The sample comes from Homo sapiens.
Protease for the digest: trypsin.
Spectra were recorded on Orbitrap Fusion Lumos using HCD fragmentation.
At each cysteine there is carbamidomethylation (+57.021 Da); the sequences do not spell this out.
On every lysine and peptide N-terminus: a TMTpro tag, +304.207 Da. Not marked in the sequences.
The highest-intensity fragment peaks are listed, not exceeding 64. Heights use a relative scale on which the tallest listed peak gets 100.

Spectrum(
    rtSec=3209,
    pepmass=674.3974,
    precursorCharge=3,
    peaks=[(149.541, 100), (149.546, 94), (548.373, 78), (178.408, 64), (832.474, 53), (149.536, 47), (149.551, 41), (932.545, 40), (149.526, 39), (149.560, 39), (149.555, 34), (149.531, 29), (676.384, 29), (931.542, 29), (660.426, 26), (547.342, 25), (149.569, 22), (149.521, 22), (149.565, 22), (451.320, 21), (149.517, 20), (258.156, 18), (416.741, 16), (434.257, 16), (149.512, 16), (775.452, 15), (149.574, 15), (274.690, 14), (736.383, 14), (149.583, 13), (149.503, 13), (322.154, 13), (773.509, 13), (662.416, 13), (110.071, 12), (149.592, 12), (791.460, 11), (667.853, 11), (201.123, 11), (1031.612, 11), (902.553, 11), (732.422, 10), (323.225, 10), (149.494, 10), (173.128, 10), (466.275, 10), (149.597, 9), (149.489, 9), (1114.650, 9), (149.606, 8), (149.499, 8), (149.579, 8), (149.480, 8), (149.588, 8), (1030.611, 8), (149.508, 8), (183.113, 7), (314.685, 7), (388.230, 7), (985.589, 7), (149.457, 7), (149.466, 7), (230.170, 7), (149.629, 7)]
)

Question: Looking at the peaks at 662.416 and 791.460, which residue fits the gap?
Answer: The separation is 129.044, consistent with glutamate (E) at residue mass 129.043.

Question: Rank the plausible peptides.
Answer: EIEVGVVTVENPK
Match confidence: 0.99

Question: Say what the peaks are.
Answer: 274.69 = y2^2 | 434.26 = b1 | 451.32 = y1 | 547.34 = b2 | 548.37 = y2 | 662.42 = y3 | 676.38 = b3 | 775.45 = b4 | 791.46 = y4 | 832.47 = b5 | 931.54 = b6 | 1030.61 = b7

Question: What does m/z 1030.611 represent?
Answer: The peak at m/z 1030.611 comes from b7, that is, the first 7 residues (EIEVGVV), charge 1+.

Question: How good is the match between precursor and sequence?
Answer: Theory gives m/z 674.3973; the error is then +0.1 ppm.

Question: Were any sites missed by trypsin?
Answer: No, none.

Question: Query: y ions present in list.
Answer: y1, y2, y3 and y4.